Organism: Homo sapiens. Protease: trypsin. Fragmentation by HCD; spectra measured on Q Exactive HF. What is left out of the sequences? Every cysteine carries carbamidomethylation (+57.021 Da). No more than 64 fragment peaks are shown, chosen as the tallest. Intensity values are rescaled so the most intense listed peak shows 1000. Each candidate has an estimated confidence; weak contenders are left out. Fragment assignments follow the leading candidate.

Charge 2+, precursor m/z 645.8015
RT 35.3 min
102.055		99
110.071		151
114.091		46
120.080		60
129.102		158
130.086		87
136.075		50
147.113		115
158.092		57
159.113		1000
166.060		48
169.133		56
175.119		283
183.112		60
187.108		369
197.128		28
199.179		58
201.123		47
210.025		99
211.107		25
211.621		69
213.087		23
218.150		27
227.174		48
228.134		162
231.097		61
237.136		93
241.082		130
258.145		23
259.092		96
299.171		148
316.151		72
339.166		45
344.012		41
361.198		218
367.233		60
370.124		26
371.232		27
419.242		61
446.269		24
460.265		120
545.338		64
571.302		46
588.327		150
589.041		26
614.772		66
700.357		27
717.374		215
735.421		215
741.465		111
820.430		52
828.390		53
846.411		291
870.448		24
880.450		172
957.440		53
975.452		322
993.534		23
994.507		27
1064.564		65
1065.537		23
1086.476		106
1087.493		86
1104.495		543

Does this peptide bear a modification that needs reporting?
No reportable modification.

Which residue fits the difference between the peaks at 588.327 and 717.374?
Gap: 129.047 | Match: glutamate (E) | Residue mass: 129.043

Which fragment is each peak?
175.119: y1 +R
361.198: y2 +W
460.265: y3 +V
588.327: y4 +Q
717.374: y5 +E
846.411: y6 +E
975.452: y7 +E
1104.495: y8 +E
187.108: b2 +SV
316.151: b3 +E
158.092: y1-NH3
571.302: y4-NH3
957.440: y7-H2O
1086.476: y8-H2O
159.113: a2
228.134: int. QV
231.097: int. EE-CO
241.082: int. EE-H2O
259.092: int. EE
102.055: Imm-E

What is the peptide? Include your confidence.
SVEEEEQVWR [0.99]